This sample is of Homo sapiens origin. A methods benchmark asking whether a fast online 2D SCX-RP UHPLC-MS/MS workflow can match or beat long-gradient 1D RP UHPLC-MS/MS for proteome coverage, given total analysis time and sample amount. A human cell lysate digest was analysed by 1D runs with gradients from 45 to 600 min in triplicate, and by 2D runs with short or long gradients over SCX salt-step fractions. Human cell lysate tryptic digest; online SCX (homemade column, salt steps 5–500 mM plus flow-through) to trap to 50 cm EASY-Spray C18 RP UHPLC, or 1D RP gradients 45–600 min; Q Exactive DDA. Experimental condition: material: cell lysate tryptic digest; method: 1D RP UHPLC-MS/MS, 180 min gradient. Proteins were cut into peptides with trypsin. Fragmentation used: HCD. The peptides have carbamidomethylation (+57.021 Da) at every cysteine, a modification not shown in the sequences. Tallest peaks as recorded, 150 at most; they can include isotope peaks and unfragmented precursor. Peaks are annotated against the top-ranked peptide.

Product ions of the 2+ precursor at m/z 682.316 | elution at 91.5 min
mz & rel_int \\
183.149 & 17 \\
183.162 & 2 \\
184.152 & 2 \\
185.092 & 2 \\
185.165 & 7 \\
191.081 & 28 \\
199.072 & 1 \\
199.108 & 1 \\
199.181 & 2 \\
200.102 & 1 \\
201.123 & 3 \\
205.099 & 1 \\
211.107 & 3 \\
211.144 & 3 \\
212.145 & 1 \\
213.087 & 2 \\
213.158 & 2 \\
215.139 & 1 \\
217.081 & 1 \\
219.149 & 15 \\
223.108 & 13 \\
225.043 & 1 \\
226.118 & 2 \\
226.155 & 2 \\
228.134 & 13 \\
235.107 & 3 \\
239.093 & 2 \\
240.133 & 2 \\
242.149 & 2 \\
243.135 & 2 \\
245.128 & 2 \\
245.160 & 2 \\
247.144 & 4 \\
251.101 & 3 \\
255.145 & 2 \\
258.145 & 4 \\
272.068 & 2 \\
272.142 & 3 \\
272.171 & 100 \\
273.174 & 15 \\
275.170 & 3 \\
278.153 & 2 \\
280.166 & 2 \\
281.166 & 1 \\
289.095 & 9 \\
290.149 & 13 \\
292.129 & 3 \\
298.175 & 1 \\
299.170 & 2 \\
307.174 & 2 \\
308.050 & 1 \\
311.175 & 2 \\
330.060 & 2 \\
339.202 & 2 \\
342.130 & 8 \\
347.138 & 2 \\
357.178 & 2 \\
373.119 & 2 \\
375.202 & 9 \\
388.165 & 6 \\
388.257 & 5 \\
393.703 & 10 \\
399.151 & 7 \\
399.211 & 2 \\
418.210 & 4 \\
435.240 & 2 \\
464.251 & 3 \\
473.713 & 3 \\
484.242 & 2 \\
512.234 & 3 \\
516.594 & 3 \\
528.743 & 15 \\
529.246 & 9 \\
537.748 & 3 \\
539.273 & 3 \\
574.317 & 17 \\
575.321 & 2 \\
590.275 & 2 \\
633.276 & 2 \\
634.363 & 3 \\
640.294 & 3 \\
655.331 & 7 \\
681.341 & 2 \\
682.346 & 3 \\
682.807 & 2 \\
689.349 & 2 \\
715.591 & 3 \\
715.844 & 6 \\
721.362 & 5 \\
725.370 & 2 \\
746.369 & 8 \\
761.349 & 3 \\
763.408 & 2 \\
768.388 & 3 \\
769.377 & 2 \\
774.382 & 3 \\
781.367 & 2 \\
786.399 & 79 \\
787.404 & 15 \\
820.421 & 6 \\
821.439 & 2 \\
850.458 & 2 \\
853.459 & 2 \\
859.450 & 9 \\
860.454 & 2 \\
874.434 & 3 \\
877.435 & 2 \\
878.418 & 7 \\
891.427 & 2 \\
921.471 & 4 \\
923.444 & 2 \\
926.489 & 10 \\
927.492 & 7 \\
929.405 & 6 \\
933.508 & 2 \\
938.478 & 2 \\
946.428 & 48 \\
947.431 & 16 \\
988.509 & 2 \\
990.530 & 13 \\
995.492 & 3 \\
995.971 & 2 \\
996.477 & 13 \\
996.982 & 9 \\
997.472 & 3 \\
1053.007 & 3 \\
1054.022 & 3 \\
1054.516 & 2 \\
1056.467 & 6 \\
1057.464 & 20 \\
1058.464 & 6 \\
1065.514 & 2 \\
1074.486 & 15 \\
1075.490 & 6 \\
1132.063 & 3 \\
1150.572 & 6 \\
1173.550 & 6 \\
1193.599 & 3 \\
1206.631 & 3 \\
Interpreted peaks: 275.170: y2 | 388.257: y3 | 574.317: y5 | 689.349: y6 | 786.399: y7 | 393.703: y7++ | 946.428: y8 | 473.713: y8++ | 1074.486: y9 | 537.748: y9++ | 1173.550: y10 | 191.081: b1 | 290.149: b2 | 418.210: b3 | 258.145: y2-NH3 | 768.388: y7-H2O | 769.377: y7-NH3 | 929.405: y8-NH3 | 1056.467: y9-H2O | 1057.464: y9-NH3 | 528.743: y9-H2O++ | 272.142: b2-H2O | 185.092: internal PD-CO | 213.087: internal PD | 215.139: internal EL-CO | 228.134: internal VQ | 242.149: internal LQ | 243.135: internal EL | 289.095: internal QC | 373.119: internal CPD | 388.165: internal VQC | 399.151: internal PDGE | 512.234: internal PDGEL | 640.294: internal PDGELQ | 529.246: y9-H2O++ isotope | 575.321: y5 isotope | 787.404: y7 isotope | 947.431: y8 isotope | 1058.464: y9-NH3 isotope | 1075.490: y9 isotope
Rank 1: [+43.0058]-FVQCPDGELQK
P(correct): 0.99
Monoisotopic mass: 1362.6238 Da; Matched intensity: 46%; Bonds covered: 8 of 10; Protein match: RuvB-like 2 (RUVBL2, Q9Y230); Location: 224-234; Species: Homo sapiens; Precursor neutral mass: 1362.617 Da; Stretches of unproven order: G7-E8, Q10-K11